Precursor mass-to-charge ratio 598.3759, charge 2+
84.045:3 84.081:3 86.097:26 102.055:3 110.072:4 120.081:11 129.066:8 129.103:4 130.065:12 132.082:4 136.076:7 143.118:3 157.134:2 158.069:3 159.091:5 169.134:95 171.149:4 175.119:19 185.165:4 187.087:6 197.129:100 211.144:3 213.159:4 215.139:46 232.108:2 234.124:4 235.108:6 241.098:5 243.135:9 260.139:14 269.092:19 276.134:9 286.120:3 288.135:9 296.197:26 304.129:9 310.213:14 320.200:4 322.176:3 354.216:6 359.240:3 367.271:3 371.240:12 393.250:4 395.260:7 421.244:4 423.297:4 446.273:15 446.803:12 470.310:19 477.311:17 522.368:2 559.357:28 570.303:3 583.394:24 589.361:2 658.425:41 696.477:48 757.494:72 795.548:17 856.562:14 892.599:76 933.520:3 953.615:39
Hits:
  EIPVVVLSALR (confidence 99%)
PTMs: none; Formula: C55H98N14O15; Cleavages seen: 8 of 10; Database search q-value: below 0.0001; Neutral mass: 1194.737 Da
Peak identities:
84.045,E-H2O immonium
86.097,L/I immonium
102.055,a1
175.119,y1
215.139,a2
243.135,b2
296.197,PVV internal
310.213,IPV internal
322.176,b3-H2O
359.240,y3
421.244,b4-H2O
446.273,y4
477.311,y9++
559.357,y5
658.425,y6
757.494,y7
856.562,y8
953.615,y9

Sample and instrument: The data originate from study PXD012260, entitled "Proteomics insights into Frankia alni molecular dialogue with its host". Species: Frankia alni ACN14a. Sample details: strain: ACN14a. Digestion enzyme: trypsin. Measurements were performed with Q Exactive as the instrument.